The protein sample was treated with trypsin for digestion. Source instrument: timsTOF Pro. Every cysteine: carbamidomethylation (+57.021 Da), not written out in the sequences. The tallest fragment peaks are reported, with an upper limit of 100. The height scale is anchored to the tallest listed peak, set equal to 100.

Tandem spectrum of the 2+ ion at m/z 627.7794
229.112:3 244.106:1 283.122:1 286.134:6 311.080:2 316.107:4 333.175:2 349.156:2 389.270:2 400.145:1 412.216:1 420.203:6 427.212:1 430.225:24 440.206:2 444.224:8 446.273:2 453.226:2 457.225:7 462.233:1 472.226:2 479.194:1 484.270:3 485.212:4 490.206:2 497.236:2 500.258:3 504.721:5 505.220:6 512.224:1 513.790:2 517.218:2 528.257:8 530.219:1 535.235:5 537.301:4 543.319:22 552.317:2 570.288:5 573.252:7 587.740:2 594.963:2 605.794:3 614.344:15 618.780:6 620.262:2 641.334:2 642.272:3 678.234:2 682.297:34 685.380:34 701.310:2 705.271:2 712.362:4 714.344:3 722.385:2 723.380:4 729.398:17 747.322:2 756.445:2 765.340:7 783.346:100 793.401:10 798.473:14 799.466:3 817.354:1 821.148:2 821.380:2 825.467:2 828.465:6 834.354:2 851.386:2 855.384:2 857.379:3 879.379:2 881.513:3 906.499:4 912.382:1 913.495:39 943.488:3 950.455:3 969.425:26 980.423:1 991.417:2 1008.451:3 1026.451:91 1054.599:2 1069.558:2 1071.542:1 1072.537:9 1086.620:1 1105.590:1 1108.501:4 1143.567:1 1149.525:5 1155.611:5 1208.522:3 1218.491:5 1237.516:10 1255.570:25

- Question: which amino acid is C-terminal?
  K, lysine.

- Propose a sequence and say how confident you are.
  DLGWTFDGSEK
Probability: 99%

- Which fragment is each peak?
  420.203 -> y4 | 535.235 -> y5 +D | 682.297 -> y6 +F | 783.346 -> y7 +T | 969.425 -> y8 +W | 485.212 -> y8^2+ | 1026.451 -> y9 +G | 286.134 -> b3 +DLG | 472.226 -> b4 +W | 573.252 -> b5 +T | 517.218 -> y5-H2O | 765.340 -> y7-H2O | 1008.451 -> y9-H2O | 504.721 -> y9-H2O^2+ | 505.220 -> y9-NH3^2+ | 817.354 -> b7-H2O | 444.224 -> a4 | 618.780 -> parent-H2O^2+ | 244.106 -> GW internal
Likely co-fragmented peptide: VEIDLAAIPEGK (2+, m/z 627.84): 333.175 -> y3 | 430.225 -> y4 | 457.225 -> b4 | 614.344 -> y6 | 685.380 -> y7 | 825.467 -> b8 | 913.495 -> y9 | 1155.611 -> y11